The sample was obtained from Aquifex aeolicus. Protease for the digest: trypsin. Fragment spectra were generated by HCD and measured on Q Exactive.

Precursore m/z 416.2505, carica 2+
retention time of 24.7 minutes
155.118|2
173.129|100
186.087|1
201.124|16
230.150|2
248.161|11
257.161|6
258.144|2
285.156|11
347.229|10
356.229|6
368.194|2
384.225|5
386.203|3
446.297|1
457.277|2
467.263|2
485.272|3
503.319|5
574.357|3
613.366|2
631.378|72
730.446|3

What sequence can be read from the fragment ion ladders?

The precursor ion at m/z 416.2505 carries charge 2+, so its neutral mass is 830.486 Da.

y series, reading in from the C-terminus, initial value water plus a proton (19.018):
y2 248.161: +229.143 = a gap that may be K + T (this step gives no order)
y3 347.229: +99.068 = V
y4 446.297: +99.068 = V
y5 503.319: +57.022 = G
y6 574.357: +71.038 = A
y7 631.378: +57.021 = G
y8 730.446: +99.068 = V
Between the last y ion and the whole peptide (MH+): 101.05 = T

b-ion ladder, read starting at the N-terminus, from a single proton (1.007):
b2 201.124: +200.117 = a gap that may be L/I + S, or T + V (this step gives no order)
b3 258.144: +57.020 = G
b ion 386.203: +128.059 = a gap that may be Q, or A + G (this step gives no order)
b ion 485.272: +99.069 = V
Whole peptide (MH+, less water) minus the last b ion: 328.21 = a gap, left open

Reading, N- to C-terminus: TVGAGVV<229.143> (unresolved stretches are given as masses).

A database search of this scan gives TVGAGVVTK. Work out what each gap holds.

229.143: TK, 229.143 by calculation
Calculated mass 830.486 Da; observed 830.486 Da.

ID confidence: 99%
Peak identities: a2 173.129, y7 631.378, b2 201.124, VGAG internal 285.156, y2 248.161, y3 347.229, y5 503.319, y6 574.357, b6 485.272, y8 730.446, b5 386.203, b3 258.144, y7-H2O 613.366, a3 230.150, b6-H2O 467.263, b5-H2O 368.194, a6 457.277, GAG internal 186.087, y4 446.297